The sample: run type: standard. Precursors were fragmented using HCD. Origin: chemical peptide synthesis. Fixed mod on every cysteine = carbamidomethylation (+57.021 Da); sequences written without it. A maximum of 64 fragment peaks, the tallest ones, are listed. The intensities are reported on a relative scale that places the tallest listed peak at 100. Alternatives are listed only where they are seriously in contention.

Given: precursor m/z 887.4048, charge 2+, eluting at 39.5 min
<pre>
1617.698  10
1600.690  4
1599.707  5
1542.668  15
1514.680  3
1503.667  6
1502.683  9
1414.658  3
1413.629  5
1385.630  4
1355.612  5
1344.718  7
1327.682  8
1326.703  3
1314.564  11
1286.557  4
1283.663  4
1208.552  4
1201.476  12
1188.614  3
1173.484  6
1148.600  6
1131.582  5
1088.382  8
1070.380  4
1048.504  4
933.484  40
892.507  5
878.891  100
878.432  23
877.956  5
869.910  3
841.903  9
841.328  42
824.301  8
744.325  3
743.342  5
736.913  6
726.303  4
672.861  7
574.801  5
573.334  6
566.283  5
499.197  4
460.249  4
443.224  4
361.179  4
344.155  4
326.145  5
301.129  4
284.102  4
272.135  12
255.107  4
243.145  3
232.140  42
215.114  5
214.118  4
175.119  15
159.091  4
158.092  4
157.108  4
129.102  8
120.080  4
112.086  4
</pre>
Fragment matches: y1 (175.119); y2 (232.140); y3 (361.179); y4 (460.249); y5 (573.334); y8 (933.484); y9 (1048.504); y10 (1208.552); y11 (1355.612); y12 (1502.683); y13 (1617.698); b2 (272.135); b4 (566.283); b5 (726.303); b6 (841.328); b8 (1088.382); b9 (1201.476); b10 (1314.564); b11 (1413.629); b12 (1542.668); b13 (1599.707); y1-18 (157.108); y1-17 (158.092); y2-17 (215.114); y3-17 (344.155); y4-17 (443.224); y12-17(2+) (743.342); y13-17 (1600.690); b2-17 (255.107); b6-17 (824.301); b8-18 (1070.380); a9 (1173.484); a10 (1286.557); a11 (1385.630); a12 (1514.680); p-17(2+) (878.891); imm(R-17) (112.086); imm(F) (120.080)
Proposed peptide: RDFFCDCSIIVEGR 99%
Elemental formula: C75H116N22O24S2 | Explained intensity: 74% | Neutral mass: 1772.795 Da